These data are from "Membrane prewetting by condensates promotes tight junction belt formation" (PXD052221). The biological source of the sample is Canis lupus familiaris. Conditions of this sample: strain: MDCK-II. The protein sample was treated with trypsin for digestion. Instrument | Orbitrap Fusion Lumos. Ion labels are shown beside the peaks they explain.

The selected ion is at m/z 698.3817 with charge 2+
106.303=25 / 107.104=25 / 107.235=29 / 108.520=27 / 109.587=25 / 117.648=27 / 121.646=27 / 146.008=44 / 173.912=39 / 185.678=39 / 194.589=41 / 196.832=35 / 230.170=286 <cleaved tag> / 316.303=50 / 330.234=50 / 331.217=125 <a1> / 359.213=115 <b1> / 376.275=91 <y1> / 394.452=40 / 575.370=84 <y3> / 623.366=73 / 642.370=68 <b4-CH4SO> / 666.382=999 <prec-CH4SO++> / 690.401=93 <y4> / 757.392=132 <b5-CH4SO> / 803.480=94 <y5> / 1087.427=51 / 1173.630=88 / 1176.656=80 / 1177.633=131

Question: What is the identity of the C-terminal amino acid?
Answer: Lysine, i.e. K.

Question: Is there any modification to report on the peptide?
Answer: Yes. Modification entry: a TMT 6/10/11-plex tag on the N-terminus, oxidation on M2 and a TMT 6/10/11-plex tag on K8.

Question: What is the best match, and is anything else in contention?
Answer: [TMT6plex]-EM[Oxidation]SIDQAK[TMT6plex] (prob. 99%)

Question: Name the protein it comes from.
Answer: Solute carrier family 12 member 2 (SLC12A2, A0A8I3NAD4), residues 853 to 860 (shared; other genes: 10).